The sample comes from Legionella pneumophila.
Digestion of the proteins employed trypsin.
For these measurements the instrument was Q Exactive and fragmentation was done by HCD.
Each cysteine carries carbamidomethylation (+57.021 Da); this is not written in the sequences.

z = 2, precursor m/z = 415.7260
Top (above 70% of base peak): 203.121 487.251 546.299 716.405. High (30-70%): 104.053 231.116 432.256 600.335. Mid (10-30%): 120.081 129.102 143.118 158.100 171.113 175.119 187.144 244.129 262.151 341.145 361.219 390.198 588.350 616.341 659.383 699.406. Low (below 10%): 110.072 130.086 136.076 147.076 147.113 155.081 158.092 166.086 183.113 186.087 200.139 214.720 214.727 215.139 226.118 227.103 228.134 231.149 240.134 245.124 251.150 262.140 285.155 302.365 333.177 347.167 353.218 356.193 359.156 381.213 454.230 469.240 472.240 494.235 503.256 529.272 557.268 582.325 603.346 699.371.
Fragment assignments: y1 +K 147.113, y2 +D 262.140, y3 +A 333.177, y4 +G 390.198, y5 +P 487.251, y5^2 244.129, y6 +L 600.335, y7 +V 699.406, b2 +MV 231.116, y1-H2O 129.102, y1-NH3 130.086, y5-H2O 469.240, y6-H2O 582.325, a2 203.121, internal-PGA 226.118, internal-PGAD 341.145, M immonium 104.053
Possible peptides:
  MVLPGADK 99%
Mods: none; Explained intensity: 44%; Bonds covered: 7 of 7; Order taken from the database: none